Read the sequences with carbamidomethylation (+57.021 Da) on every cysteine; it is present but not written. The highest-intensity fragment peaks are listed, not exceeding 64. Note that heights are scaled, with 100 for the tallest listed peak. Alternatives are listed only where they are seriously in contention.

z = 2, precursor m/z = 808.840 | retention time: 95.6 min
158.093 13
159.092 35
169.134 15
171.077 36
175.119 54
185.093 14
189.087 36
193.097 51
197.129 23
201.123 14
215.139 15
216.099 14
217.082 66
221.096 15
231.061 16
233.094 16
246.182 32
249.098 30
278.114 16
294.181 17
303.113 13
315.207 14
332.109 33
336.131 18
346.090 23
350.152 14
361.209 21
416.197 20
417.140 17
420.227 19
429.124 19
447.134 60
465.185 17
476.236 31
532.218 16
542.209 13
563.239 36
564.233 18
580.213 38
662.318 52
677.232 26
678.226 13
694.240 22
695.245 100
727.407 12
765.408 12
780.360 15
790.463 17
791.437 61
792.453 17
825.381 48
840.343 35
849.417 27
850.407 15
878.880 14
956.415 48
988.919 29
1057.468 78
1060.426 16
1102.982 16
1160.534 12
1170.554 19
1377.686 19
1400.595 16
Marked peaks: 159.092 (imm W); 189.087 (a2); 217.082 (b2); 246.182 (y2); 332.109 (b3); 346.090 (int DDD); 361.209 (y3); 417.140 (int WDD); 429.124 (b4-H2O); 447.134 (b4); 476.236 (y4); 542.209 (b5-H2O); 662.318 (y5); 825.381 (y6); 956.415 (y7); 1057.468 (y8); 1170.554 (y9); 1400.595 (y11)
Rank 1: TDDDLTMYWDDVK 99%
Molecular formula: C70H101N15O27S; Calculated monoisotopic mass: 1615.6712 Da; Observed mass: 1615.665 Da; Specificity: one end was not made by the enzyme; Residues whose order the peaks leave open: T1-D2, V12-K13

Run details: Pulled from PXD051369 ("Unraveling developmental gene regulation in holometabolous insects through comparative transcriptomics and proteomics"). Species: Bombyx mori. Experimental condition: material: whole animal; time: egg, freshly laid (white); stage: egg. The sample was digested using trypsin. Setup: Orbitrap Exploris 480, HCD.